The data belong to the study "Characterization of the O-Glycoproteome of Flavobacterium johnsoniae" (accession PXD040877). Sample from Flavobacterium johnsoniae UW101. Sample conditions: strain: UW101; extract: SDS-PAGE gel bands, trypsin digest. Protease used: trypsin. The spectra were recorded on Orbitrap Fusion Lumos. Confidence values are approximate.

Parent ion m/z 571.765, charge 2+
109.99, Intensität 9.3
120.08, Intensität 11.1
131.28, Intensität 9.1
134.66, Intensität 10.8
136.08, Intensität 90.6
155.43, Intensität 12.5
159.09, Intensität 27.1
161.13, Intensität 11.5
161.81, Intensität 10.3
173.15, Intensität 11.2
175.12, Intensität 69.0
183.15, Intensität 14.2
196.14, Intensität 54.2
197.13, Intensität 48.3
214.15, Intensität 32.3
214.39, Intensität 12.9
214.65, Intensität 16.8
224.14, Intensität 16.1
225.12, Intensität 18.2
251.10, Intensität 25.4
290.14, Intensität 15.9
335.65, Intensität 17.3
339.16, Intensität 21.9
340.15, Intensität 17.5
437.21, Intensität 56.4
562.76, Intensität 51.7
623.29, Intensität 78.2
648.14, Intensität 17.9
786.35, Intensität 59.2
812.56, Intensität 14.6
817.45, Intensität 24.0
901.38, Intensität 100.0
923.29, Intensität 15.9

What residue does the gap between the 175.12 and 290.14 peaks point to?
Peak-to-peak difference 115.02; matches aspartate (D), residue mass 115.03.

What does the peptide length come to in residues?
It contains 8 residues.

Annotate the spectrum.
175.12 is y1 +R | 290.14 is y2 +D | 437.21 is y3 +F | 623.29 is y4 +W | 786.35 is y5 +Y | 901.38 is y6 +D | 224.14 is b2-H2O | 225.12 is b2-NH3 | 339.16 is b3-H2O | 340.15 is b3-NH3 | 214.15 is a2 | 562.76 is prec-H2O^2 | 120.08 is Imm-F | 136.08 is Imm-Y | 159.09 is Imm-W

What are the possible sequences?
#1 QLDYWFDR - firm, 99%

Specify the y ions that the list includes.
y1, y2, y3, y4, y5 and y6.

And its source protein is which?
ABC transporter related (Fjoh_5049, A5F9S2), residues 112 to 119.

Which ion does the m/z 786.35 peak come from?
Ion: y5. m/z: 786.35. Corresponds to the last 5 residues (YWFDR), charge 1+.

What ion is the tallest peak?
m/z 901.38 corresponds to y6, i.e. the last 6 residues (DYWFDR), charge 1+.